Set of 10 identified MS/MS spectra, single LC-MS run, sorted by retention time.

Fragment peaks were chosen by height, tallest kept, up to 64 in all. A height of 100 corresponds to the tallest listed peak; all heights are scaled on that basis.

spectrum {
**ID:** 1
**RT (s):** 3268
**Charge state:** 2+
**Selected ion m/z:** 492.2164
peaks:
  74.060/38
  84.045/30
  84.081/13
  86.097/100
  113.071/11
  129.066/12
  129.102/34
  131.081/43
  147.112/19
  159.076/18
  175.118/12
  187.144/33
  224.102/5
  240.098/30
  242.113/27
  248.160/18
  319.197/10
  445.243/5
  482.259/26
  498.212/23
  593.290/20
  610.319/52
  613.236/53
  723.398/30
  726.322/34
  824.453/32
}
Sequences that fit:
#1 EQIDC(+57.02)YR	very likely
PTMs: carbamidomethylation on C5 | Explained intensity: 39% | Protein match: Ribosomal RNA large subunit methyltransferase K/L (rlmL, Q88L39) | Position in protein: 444-450 | Order taken from the database: E1-Q2, C5-Y6
Peak annotations: 86.097 -> immonium L/I, 613.236 -> y(4), 726.322 -> y(5), 240.098 -> b(2)-18, 84.045 -> immonium E-18, 498.212 -> y(3), 175.118 -> y(1)
Probable second peptide in the scan: GTTLQYATK [z=2] - 147.112 -> y(1), 159.076 -> b(2), 248.160 -> y(2), 319.197 -> y(3), 482.259 -> y(4), 610.319 -> y(5), 723.398 -> y(6), 824.453 -> y(7)

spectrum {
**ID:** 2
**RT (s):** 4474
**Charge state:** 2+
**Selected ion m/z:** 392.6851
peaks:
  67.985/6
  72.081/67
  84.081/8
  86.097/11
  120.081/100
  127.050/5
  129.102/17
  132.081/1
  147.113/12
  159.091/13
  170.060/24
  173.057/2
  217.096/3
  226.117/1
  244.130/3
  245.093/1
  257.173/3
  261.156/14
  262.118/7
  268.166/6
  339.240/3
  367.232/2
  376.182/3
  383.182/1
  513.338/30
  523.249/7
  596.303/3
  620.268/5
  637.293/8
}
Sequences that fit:
#1 FNSGMTK	very likely
PTMs: none | Explained intensity: 45% | Protein match: Uncharacterized protein (PPUN14671_34200, A0AA37RAC7) | Position in protein: 152-158 | Order taken from the database: S3-T6
Peak annotations: 120.081 -> immonium F, 129.102 -> y(1)-18, 147.113 -> y(1), 84.081 -> immonium K-17, 637.293 -> y(6), 523.249 -> y(5), 262.118 -> b(2), 620.268 -> y(6)-17, 245.093 -> b(2)-17

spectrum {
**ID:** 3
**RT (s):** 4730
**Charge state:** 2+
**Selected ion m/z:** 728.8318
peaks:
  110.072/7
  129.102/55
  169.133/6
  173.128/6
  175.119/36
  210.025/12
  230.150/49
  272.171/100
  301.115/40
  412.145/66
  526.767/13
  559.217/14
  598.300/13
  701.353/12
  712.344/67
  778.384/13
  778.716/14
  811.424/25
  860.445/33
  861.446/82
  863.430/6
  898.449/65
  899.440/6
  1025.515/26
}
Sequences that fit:
#1 (-17.03)-QGDQFSVNANTHR	near certain
PTMs: cyclisation to pyroglutamate on the N-terminus | Explained intensity: 44% | Protein match: Flagellar hook-associated protein FlgL (flgL, Q88ES3) | Position in protein: 390-402 | Order taken from the database: Q1-Q4, A9-H12
Peak annotations: 712.344 -> y(6), 412.145 -> b(4), 898.449 -> y(8), 301.115 -> internal GDQ, 175.119 -> y(1), 811.424 -> y(7), 559.217 -> b(5), 598.300 -> y(5), 110.072 -> immonium H

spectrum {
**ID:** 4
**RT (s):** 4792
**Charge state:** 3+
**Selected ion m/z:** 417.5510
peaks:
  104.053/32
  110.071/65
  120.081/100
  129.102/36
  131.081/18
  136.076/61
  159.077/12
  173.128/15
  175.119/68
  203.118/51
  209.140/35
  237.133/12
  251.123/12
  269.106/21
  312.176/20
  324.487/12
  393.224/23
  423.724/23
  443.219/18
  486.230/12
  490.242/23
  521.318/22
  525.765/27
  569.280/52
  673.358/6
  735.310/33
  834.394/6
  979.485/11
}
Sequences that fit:
#1 LSADEDVKFAR	near certain
PTMs: none | Explained intensity: 48% | Protein match: Agglutination protein (tolC, Q88EE6) | Position in protein: 47-57 | Order taken from the database: D4-V7, F9-A10
Peak annotations: 120.081 -> immonium F, 175.119 -> y(1), 569.280 -> y(10)^2, 525.765 -> y(9)^2, 393.224 -> y(3), 490.242 -> y(8)^2, 423.724 -> y(7)-18^2, 521.318 -> y(4), 131.081 -> internal SA-28, 173.128 -> a(2), 159.077 -> internal SA, 979.485 -> y(8)

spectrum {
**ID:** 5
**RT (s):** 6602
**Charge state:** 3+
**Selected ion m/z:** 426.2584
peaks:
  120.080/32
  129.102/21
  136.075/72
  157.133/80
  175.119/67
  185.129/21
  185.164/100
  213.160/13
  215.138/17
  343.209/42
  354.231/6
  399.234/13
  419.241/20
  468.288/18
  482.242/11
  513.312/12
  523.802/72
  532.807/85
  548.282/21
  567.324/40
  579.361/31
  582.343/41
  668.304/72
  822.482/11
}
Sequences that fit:
#1 LVELDKYIKR	near certain
PTMs: none | Explained intensity: 56% | Protein match: Uncharacterized protein (PP_5643, A0A140FWJ5) | Position in protein: 292-301 | Order taken from the database: Y7-K9
Peak annotations: 185.164 -> a(2), 532.807 -> y(8)^2, 136.075 -> immonium Y, 523.802 -> y(8)-18^2, 175.119 -> y(1), 582.343 -> y(9)^2, 579.361 -> y(4), 468.288 -> y(7)^2, 213.160 -> b(2), 822.482 -> y(6), 354.231 -> y(5)^2

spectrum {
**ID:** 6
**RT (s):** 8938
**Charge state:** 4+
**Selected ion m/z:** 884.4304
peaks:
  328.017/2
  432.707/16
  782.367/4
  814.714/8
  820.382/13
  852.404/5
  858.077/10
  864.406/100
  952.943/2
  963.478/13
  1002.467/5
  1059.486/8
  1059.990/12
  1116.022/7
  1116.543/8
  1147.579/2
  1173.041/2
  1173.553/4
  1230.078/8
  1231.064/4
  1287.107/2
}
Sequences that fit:
#1 ETLEYHHDKHHNTYVVNLNNLVPGTEFEGK	very likely
PTMs: none | Explained intensity: 87% | Protein match: Superoxide dismutase [Fe] (sodB, Q88PD5) | Position in protein: 22-51 | Order taken from the database: E1-V15, P23-K30
Peak annotations: 864.406 -> y(8), 432.707 -> y(8)^2, 820.382 -> b(20)^3, 963.478 -> y(9), 1059.990 -> b(17)^2 iso1, 858.077 -> b(21)^3, 1059.486 -> b(17)^2, 1230.078 -> b(20)^2, 1116.022 -> b(18)^2, 1002.467 -> b(16)^2, 1173.553 -> y(11)-17, 782.367 -> b(19)^3, 952.943 -> b(15)^2, 1173.041 -> b(19)^2

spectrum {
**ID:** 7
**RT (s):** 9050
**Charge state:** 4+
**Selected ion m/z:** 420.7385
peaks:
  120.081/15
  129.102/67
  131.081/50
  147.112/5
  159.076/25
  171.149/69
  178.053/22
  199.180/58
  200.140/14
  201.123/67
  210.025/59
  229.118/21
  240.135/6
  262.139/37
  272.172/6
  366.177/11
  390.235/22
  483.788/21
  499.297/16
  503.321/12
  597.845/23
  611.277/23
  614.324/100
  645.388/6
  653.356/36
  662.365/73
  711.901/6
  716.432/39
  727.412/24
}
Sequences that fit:
#1 GTVVELDHLAAAIKDK	near certain
PTMs: none | Explained intensity: 47% | Protein match: D-3-phosphoglycerate dehydrogenase (serA, Q88CM5) | Position in protein: 241-256 | Order taken from the database: G1-T2, L6-D7, H8-L9
Peak annotations: 662.365 -> y(12)^2, 129.102 -> y(1)-18, 131.081 -> a(2), 716.432 -> y(7), 262.139 -> y(2), 653.356 -> y(12)-18^2, 159.076 -> b(2), 597.845 -> y(11)^2, 390.235 -> y(3), 483.788 -> y(9)^2, 503.321 -> y(4), 366.177 -> internal LDH, 711.901 -> y(13)^2, 645.388 -> y(6), 240.135 -> b(3)-18, 147.112 -> y(1)

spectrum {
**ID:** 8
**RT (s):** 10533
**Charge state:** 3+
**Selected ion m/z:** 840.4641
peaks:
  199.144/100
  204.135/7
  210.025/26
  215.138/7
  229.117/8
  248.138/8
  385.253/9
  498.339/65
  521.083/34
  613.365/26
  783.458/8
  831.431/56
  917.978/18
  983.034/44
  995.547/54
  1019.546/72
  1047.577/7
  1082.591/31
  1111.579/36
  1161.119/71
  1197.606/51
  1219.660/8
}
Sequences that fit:
#1 VVVEQLQLGEKVDSPDAVDLPIR	very likely
PTMs: none | Explained intensity: 69% | Protein match: DUF748 domain-containing protein (PP_4704, Q88DW4) | Position in protein: 705-727 | Order taken from the database: E4-Q5, L6-V12, P15-V18, P21-R23
Peak annotations: 199.144 -> b(2), 1161.119 -> y(21)^2, 498.339 -> y(4), 995.547 -> y(9), 1197.606 -> y(11), 983.034 -> y(18)^2, 1111.579 -> y(20)^2, 1082.591 -> y(10), 613.365 -> y(5), 917.978 -> y(17)-17^2, 385.253 -> y(3), 229.117 -> internal VE

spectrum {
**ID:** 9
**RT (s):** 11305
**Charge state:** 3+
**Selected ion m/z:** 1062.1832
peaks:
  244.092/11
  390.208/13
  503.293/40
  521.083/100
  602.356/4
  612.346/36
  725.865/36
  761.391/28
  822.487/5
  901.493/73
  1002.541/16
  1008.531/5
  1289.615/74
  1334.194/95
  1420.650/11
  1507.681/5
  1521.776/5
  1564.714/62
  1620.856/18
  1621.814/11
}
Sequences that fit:
#1 DQVLRPLGEQGQEAVGSMGDDTPMAVLSQR	near certain
PTMs: none | Explained intensity: 68% | Protein match: Glutamate synthase [NADPH] large chain (gltB, Q88CV4) | Position in protein: 469-498 | Order taken from the database: D1-Q2, V3-R5, P6-L7, G8-E9, Q10-E13, G19-D21, P23-A25, S28-R30
Peak annotations: 1289.615 -> y(12), 901.493 -> y(8), 1564.714 -> y(15), 503.293 -> y(4), 725.865 -> b(13)^2, 612.346 -> b(5), 761.391 -> b(14)^2, 1620.856 -> b(15), 1002.541 -> y(9), 390.208 -> y(3), 1420.650 -> y(13), 244.092 -> b(2), 1507.681 -> y(14), 1008.531 -> b(9), 822.487 -> b(7), 1521.776 -> b(14), 602.356 -> y(5)

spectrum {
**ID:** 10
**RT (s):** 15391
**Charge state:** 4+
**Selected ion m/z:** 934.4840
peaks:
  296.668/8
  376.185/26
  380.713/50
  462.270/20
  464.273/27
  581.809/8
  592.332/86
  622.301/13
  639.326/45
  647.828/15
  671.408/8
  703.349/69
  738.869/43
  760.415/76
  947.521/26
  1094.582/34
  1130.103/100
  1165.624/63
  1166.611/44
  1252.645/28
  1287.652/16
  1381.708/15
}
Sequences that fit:
#1 RGIHQPAPSFADQAGGNDLLETGIKVIDLVC(+57.02)PFAK	very likely
PTMs: carbamidomethylation on C31 | Explained intensity: 76% | Protein match: ATP synthase subunit beta (atpD, Q88BX4) | Position in protein: 106-140 | Order taken from the database: R1-H4, P6-A7, P8-A11, G15-K25, V26-V30, P32-K35
Peak annotations: 1130.103 -> y(21)^2, 592.332 -> b(5), 760.415 -> b(7), 703.349 -> b(13)^2, 1165.624 -> y(22)^2, 380.713 -> b(7)^2, 639.326 -> b(12)^2, 738.869 -> b(14)^2, 464.273 -> b(4), 462.270 -> y(4), 1287.652 -> b(25)^2, 622.301 -> y(5), 296.668 -> b(5)^2, 581.809 -> b(11)^2

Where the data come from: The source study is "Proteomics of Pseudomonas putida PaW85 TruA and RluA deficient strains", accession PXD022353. This one is from Pseudomonas putida KT2440. Cells grown in M9 glucose + casamino acids to mid-log (OD580 ~1.0); whole-cell proteome trypsin digested; label-free LC-MS/MS on Agilent 1200 nanoLC with LTQ Orbitrap XL; MaxQuant/Perseus quantification. Conditions of this sample: strain: PaW85 (KT2440 isogenic); material: whole cells; genotype: truA deletion; medium: M9 glucose + casamino acids; time: mid-log phase. The protein sample was treated with trypsin for digestion. Mass spectrometer used: LTQ Orbitrap XL.